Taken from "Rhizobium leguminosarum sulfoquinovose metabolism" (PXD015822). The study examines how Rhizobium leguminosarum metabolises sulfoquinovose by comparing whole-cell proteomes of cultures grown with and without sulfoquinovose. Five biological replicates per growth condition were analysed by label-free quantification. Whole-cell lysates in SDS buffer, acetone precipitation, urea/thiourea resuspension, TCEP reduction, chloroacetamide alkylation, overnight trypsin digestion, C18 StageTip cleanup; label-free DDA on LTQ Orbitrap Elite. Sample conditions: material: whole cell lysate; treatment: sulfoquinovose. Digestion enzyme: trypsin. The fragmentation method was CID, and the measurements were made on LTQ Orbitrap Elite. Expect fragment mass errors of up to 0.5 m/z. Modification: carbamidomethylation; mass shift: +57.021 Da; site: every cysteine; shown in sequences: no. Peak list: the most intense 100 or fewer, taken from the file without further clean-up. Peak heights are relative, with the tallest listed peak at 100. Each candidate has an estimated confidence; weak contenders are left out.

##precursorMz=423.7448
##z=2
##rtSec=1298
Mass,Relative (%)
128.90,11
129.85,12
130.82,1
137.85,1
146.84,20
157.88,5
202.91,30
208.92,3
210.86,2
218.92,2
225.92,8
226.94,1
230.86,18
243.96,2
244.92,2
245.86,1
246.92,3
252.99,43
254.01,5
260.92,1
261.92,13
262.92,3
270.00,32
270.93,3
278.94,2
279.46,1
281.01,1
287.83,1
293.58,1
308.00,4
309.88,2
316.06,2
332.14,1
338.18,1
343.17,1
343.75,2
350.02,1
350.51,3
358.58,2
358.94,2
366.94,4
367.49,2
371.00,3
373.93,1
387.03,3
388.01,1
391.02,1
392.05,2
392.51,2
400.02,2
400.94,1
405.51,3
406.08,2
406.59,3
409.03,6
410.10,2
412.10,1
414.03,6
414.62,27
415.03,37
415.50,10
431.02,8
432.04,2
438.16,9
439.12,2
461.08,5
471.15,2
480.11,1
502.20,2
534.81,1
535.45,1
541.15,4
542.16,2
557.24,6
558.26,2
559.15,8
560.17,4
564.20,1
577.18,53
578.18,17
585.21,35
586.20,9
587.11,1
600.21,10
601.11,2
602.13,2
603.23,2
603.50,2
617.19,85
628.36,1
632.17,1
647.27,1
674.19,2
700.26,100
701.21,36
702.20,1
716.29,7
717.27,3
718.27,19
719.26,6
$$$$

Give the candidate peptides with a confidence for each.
{"LRPAFDK": "secure"}

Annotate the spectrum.
128.90 is y1-H2O, 146.84 is y1, 243.96 is y2-H2O, 252.99 is b2-NH3, 261.92 is y2, 270.00 is b2, 392.05 is y3-NH3, 409.03 is y3, 410.10 is y3 iso1, 415.03 is precursor-H2O^2, 438.16 is b4, 439.12 is b4 iso1, 557.24 is a5, 559.15 is y5-H2O, 577.18 is y5, 578.18 is y5 iso1, 585.21 is b5, 586.20 is b5 iso1, 700.26 is b6, 701.21 is b6 iso1, 716.29 is y6-NH3, 717.27 is y6-NH3 iso1